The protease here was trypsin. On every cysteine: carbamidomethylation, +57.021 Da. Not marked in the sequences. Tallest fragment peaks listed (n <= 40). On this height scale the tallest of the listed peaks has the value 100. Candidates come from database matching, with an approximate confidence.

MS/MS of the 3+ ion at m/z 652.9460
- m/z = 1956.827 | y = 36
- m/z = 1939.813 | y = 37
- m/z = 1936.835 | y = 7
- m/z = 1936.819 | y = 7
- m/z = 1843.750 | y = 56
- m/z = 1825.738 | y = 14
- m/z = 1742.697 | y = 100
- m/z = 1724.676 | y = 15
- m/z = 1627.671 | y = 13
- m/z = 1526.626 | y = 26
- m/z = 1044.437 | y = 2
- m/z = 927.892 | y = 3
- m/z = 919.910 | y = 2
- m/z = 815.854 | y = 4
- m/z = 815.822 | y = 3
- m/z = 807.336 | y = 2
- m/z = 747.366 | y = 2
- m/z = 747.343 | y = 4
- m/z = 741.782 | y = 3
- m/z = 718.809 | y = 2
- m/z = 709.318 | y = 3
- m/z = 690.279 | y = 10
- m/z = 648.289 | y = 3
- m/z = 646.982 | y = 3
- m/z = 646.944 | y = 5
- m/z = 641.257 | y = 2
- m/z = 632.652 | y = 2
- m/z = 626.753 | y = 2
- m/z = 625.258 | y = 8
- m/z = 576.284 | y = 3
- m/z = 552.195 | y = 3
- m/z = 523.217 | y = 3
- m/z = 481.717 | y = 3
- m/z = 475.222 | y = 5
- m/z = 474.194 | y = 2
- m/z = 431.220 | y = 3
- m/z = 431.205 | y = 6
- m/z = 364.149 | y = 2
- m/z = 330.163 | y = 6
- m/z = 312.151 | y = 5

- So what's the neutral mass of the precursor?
  From (m/z − 1.00728) × 3 we get 1955.816 Da.

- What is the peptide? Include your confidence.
  LTDTFMGFHCGNTPACK, probability 99%

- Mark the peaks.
  312.151 b(3)-H2O, 330.163 b(3), 364.149 DTF internal, 576.284 y(5), 625.258 b(11)-H2O²⁺, 646.944 prec-H2O³⁺, 690.279 y(12)²⁺, 709.318 b(6), 747.343 y(7), 1044.437 y(9), 1526.626 y(13), 1627.671 y(14), 1724.676 y(15)-H2O, 1742.697 y(15), 1825.738 y(16)-H2O, 1843.750 y(16), 1956.827 prec

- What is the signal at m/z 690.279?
  m/z 690.279 is due to y(12)²⁺, that is, the last 12 residues (MGFHCGNTPACK), charge 2+.

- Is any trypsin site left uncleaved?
  Zero missed sites.

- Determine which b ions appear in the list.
  b3 and b6.